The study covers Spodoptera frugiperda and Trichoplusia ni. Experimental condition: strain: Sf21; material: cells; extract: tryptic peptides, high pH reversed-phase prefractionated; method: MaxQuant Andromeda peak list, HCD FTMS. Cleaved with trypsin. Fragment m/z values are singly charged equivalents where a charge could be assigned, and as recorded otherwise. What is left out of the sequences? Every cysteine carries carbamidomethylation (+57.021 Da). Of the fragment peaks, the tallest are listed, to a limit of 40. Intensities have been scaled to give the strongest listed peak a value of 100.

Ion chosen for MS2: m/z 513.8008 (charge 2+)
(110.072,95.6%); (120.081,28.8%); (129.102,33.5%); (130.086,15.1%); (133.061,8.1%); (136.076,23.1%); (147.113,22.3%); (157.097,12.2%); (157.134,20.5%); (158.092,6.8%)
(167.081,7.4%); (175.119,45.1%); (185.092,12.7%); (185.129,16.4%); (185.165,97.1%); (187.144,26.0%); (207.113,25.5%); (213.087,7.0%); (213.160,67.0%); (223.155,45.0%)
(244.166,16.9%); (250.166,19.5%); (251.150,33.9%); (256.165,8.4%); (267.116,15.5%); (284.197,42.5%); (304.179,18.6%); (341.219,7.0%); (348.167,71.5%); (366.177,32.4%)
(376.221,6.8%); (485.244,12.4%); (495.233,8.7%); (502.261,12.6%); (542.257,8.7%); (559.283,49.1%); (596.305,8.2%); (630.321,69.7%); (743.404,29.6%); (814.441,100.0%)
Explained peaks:
* 157.134 = int(AL-CO)
* 158.092 = y1-NH3
* 175.119 = y1
* 185.129 = int(AL)
* 185.165 = a2
* 213.160 = b2
* 256.165 = int(ALA)
* 284.197 = b3
* 502.261 = y4
* 542.257 = y5-NH3
* 559.283 = y5
* 630.321 = y6
* 743.404 = y7
* 814.441 = y8
Matches:
- LVALAGPTER (confidence 99%)
Modified residues: none
Chemical formula: C45H79N13O14
Calculated mass: 1025.5869 Da
Precursor error: +0.1 ppm
Share of listed intensity explained: 48%
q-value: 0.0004